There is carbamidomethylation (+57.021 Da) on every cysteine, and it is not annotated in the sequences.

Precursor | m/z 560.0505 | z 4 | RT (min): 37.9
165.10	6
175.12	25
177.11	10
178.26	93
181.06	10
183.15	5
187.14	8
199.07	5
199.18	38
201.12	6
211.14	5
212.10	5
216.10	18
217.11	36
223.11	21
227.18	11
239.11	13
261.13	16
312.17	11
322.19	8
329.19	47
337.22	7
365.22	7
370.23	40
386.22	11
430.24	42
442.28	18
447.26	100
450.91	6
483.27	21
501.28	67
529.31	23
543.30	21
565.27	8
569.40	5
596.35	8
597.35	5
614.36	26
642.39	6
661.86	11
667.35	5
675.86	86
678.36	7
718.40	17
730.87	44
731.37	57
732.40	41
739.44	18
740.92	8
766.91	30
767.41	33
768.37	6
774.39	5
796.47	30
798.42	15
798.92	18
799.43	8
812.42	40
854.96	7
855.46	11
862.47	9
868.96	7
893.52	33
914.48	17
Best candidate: GPQIRDLERGVEICIATPGR [high]
PTMs: only the fixed ones
Elemental formula: C94H161N31O30S
Error: -0.8 ppm
Matched intensity: 32%
Backbone bonds with an ion: 8 of 19
Precursor neutral mass: 2236.173 Da
Order not shown by the fragments: G1-D6, L7-E12, P18-G19
Marked peaks: {"165.10": "y3(2+)", "175.12": "y1", "312.17": "y3-NH3", "329.19": "y3", "430.24": "y4", "450.91": "b12(3+)", "483.27": "y5-H2O", "501.28": "y5", "596.35": "y6-H2O", "614.36": "y6", "667.35": "b6", "675.86": "b12(2+)", "732.40": "b13(2+)", "774.39": "y7", "812.42": "b14(2+)", "868.96": "b15(2+)"}

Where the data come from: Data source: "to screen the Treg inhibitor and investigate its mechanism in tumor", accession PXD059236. Species: Homo sapiens. Sample conditions: strain: HEK293T expressing RUNX1-Clu-Myc; genotype: overexpression of RUNX1-Clu-Myc; treatment: MG132 then Lanatoside C; dose: MG132 5 µM; time: MG132 1 h, then Lanatoside C 6 h. The digest was prepared with trypsin. The measurements used Orbitrap Fusion Lumos as the mass spectrometer and HCD for fragmentation.